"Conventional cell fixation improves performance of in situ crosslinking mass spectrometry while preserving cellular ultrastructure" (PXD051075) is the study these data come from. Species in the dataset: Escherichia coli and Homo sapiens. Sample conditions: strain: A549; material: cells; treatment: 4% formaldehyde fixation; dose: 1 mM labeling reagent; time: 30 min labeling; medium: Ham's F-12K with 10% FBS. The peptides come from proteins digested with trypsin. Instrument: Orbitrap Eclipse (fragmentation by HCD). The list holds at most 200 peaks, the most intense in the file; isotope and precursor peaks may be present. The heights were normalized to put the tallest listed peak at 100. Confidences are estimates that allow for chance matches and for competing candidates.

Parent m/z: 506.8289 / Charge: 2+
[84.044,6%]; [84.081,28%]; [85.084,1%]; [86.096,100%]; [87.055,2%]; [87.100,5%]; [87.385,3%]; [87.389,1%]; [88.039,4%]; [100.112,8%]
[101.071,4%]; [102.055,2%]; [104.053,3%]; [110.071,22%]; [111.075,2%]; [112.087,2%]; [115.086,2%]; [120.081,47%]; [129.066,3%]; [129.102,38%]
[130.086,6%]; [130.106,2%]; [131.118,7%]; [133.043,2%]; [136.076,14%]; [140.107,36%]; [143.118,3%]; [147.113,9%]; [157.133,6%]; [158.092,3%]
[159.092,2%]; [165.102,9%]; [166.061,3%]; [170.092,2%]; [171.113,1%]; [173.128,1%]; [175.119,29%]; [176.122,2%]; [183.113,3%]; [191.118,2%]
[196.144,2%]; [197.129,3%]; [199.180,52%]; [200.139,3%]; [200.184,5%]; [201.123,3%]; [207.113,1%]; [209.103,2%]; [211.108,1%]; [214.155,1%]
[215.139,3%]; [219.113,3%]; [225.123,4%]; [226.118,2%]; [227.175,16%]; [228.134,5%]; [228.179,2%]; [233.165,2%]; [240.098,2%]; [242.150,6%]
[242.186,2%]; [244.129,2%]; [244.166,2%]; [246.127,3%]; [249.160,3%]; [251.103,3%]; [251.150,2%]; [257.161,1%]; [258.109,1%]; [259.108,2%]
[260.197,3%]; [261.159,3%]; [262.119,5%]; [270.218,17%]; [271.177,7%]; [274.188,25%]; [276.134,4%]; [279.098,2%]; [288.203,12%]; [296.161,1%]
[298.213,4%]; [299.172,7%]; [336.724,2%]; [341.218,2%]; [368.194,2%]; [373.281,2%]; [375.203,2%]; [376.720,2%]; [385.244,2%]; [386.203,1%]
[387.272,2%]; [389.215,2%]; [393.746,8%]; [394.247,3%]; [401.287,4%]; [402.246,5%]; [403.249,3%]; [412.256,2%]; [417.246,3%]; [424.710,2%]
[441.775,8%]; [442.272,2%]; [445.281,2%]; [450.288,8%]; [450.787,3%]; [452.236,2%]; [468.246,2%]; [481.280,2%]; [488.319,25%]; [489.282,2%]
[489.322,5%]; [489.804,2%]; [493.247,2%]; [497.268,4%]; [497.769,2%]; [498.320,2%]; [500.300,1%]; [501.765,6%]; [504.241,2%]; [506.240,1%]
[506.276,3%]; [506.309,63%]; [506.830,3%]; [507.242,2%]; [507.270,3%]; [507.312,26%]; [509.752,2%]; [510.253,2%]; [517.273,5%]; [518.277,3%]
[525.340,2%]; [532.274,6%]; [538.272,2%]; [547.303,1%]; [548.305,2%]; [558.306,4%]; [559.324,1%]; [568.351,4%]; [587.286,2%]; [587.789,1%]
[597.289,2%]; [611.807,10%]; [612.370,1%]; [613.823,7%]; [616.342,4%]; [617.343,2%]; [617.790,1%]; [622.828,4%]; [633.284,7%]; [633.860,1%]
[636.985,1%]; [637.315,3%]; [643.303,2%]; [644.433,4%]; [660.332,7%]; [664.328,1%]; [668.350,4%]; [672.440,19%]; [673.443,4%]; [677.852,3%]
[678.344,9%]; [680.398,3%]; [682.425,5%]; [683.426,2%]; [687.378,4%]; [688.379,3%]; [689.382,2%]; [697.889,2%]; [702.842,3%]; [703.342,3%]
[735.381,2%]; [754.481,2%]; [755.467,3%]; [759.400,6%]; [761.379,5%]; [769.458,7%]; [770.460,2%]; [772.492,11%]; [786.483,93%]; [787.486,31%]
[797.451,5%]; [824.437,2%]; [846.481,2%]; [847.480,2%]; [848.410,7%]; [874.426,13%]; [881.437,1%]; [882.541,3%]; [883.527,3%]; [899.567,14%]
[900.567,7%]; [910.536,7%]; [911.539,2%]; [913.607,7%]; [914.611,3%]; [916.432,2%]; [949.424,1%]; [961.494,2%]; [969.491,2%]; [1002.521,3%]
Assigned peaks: y1 +R = 175.12 | y2 +I = 288.20 | y3 +I = 401.29 | y4 +S = 488.32 | y5 +K(prop) = 672.44 | y5^2+ = 336.72 | y6 +N = 786.48 | y6^2+ = 393.75 | y7 +L = 899.57 | y7^2+ = 450.29 | b2 +LL = 227.18 | b3 +N = 341.22 | b4 +K(prop) = 525.34 | b5 +S = 612.37 | y1-17 = 158.09 | y2-17 = 271.18 | y6-17 = 769.46 | y7-17 = 882.54 | y7-17^2+ = 441.78 | a2 = 199.18 | precursor-17^2+ = 498.32 | precursor^2+ = 506.83 | internal-SI-28 = 173.13 | internal-SI-18 = 183.11 | internal-LN-28 = 200.14 | internal-SI = 201.12 | internal-LN = 228.13 | internal-NK(prop) = 299.17 | internal-NK(prop)S-18 = 368.19 | internal-K(prop)SI = 385.24 | internal-NK(prop)S = 386.20 | internal-LNK(prop) = 412.26 | immonium L/I = 86.10 | immonium N = 87.06 | immonium R-17 = 112.09 | immonium L/I isotope = 87.10 | y1 isotope = 176.12 | a2 isotope = 200.18 | b2 isotope = 228.18 | y6^2+ isotope = 394.25 | y7-17^2+ isotope = 442.27 | y7^2+ isotope = 450.79 | y4 isotope = 489.32 | y5 isotope = 673.44 | y6-17 isotope = 770.46 | y6 isotope = 787.49 | y7 isotope = 900.57
Peptide candidates:
- LLNK(prop)SIIR	0.90
Modifications: propionylation on K4
Calculated monoisotopic mass: 1011.6441 Da
Intensity explained: 40%
Cleavages seen: 7 of 7
Organism: Homo sapiens
Neutral mass: 1011.643 Da